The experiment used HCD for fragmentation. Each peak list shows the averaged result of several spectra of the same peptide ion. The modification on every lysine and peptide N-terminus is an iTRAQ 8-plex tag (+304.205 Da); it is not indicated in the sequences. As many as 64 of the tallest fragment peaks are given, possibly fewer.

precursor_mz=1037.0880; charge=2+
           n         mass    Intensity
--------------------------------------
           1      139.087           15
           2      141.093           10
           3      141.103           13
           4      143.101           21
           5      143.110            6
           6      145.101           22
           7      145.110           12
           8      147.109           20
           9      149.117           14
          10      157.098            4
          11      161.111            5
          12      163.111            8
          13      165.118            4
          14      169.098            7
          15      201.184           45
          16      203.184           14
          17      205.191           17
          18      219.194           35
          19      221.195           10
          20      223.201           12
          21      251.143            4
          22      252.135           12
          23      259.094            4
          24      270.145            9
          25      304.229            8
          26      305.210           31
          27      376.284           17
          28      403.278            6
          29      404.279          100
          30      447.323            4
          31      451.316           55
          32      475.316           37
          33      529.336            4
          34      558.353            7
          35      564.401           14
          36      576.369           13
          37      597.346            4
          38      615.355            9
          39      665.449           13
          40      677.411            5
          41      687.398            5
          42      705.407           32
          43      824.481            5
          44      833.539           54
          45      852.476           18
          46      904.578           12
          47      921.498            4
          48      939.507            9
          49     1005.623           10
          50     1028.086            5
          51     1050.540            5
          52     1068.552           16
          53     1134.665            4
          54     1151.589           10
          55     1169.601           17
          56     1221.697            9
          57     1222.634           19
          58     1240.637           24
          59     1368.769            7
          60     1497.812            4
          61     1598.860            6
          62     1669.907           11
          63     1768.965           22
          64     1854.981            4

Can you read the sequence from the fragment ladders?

Since the precursor at m/z 1037.0880 has charge 2+, its neutral mass is 2072.161 Da.

y fragments, read from the C-terminus, starting with one water and one proton (19.018):
y1 451.316: +432.298 = K(+304.21)
y2 564.401: +113.085 = L/I
y3 665.449: +101.048 = T
y5 833.539: +168.090 = maybe A + P; order not shown
y6 904.578: +71.039 = A
y7 1005.623: +101.045 = T
y8 1134.665: +129.042 = E
y9 1221.697: +87.032 = S
y10 1368.769: +147.072 = F
y11 1497.812: +129.043 = E
y12 1598.860: +101.048 = T
y13 1669.907: +71.047 = A
Subtract the last y ion from the whole peptide (MH+): 403.26 = V with the terminal +304.21

From the N-terminus, the b series, with one proton (1.007) as its origin:
b1 404.279: +403.272 = V with the terminal +304.21
b2 475.316: +71.037 = A
b3 576.369: +101.053 = T
b4 705.407: +129.038 = E
b5 852.476: +147.069 = F
b6 939.507: +87.031 = S
b7 1068.552: +129.045 = E
b8 1169.601: +101.049 = T
b9 1240.637: +71.036 = A

So far the sequence reads VATEFSETA<168.090>TLK, with masses in place of the unread parts. Leu and Ile weigh the same, so both are written L.

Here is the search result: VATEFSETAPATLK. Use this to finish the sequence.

168.090: PA, 168.090 by calculation
The whole peptide comes to 2072.161 Da, against 2072.161 measured.

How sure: high, 99%
Peaks accounted for: int. AP-28 = 141.103 | int. AP = 169.098 | int. TAP-18 = 252.135 | int. TAP = 270.145 | whole tag = 305.210 | a1 = 376.284 | b1 = 404.279 | a2 = 447.323 | y1 = 451.316 | b2 = 475.316 | b3-18 = 558.353 | y2 = 564.401 | b3 = 576.369 | y3 = 665.449 | a4 = 677.411 | b4-18 = 687.398 | b4 = 705.407 | a5 = 824.481 | y5 = 833.539 | b5 = 852.476 | y6 = 904.578 | b6-18 = 921.498 | b6 = 939.507 | y7 = 1005.623 | p-18^2 = 1028.086 | b7-18 = 1050.540 | b7 = 1068.552 | y8 = 1134.665 | b8-18 = 1151.589 | b8 = 1169.601 | y9 = 1221.697 | b9-18 = 1222.634 | b9 = 1240.637 | y10 = 1368.769 | y11 = 1497.812 | y12 = 1598.860 | y13 = 1669.907